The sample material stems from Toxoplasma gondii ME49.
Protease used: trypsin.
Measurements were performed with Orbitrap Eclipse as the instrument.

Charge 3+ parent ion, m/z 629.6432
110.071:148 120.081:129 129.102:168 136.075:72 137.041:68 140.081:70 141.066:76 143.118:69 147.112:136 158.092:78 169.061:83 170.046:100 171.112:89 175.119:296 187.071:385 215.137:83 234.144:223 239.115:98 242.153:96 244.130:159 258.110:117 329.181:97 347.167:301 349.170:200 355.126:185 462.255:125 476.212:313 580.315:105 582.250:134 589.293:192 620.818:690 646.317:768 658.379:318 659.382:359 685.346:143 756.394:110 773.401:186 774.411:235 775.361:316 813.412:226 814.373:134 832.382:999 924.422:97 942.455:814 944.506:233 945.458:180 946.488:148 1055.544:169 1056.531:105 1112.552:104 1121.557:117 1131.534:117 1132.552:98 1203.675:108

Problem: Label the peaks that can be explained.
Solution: y1 (175.119), y3 (347.167), y4 (476.212), y5 (589.293), y6 (646.317), y7 (775.361), y8 (832.382), y9 (945.458), y11 (1131.534), b3 (329.181), b6 (685.346), b7 (756.394), b8 (813.412), b9 (942.455), b10 (1055.544), b11 (1112.552), y1-NH3 (158.092), y8-H2O (814.373), internal LG-CO (143.118), internal GE-H2O (169.061), internal LG (171.112), internal GE (187.071), internal EQ (258.110)

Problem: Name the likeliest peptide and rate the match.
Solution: KAEVEQAGELGEGLEGDR
Confidence: 99%

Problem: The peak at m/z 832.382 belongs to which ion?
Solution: The peak at m/z 832.382 belongs to y8, i.e. the last 8 residues (GEGLEGDR), charge 1+.

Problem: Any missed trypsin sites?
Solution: 1, after K1.